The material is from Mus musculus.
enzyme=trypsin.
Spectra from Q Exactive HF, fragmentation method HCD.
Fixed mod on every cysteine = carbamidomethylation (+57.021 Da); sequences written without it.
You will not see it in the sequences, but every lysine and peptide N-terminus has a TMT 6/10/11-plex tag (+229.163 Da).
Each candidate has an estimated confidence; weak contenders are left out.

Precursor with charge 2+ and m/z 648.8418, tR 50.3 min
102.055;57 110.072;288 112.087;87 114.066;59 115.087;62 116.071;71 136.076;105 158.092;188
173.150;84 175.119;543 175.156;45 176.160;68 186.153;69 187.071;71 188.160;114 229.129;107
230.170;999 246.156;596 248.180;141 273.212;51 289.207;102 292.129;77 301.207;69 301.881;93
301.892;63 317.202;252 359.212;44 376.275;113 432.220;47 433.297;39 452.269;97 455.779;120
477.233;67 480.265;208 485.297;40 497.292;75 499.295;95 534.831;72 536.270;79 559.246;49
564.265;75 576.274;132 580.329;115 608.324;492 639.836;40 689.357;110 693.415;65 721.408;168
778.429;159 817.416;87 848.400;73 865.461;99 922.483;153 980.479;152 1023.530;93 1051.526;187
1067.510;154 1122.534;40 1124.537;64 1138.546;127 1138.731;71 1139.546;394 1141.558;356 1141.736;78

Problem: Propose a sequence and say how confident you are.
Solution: SYQLGSGEAR
Reliability: near certain

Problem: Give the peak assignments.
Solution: 175.119 y1, 246.156 y2, 432.220 y4, 576.274 y6, 689.357 y7, 817.416 y8, 980.479 y9, 317.202 b1, 480.265 b2, 608.324 b3, 721.408 b4, 778.429 b5, 865.461 b6, 922.483 b7, 1051.526 b8, 158.092 y1-NH3, 229.129 y2-NH3, 559.246 y6-NH3, 289.207 a1, 452.269 a2, 580.329 a3, 693.415 a4, 1023.530 a8, 639.836 parent-H2O++, 187.071 internal GE, 292.129 internal YQ, 102.055 imm(E), 112.087 imm(R-NH3), 136.076 imm(Y), 230.170 intact tag

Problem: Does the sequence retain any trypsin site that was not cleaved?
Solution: None.

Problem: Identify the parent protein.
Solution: Basement membrane-specific heparan sulfate proteoglycan core protein (Hspg2, Q05793), residues 3588 to 3597.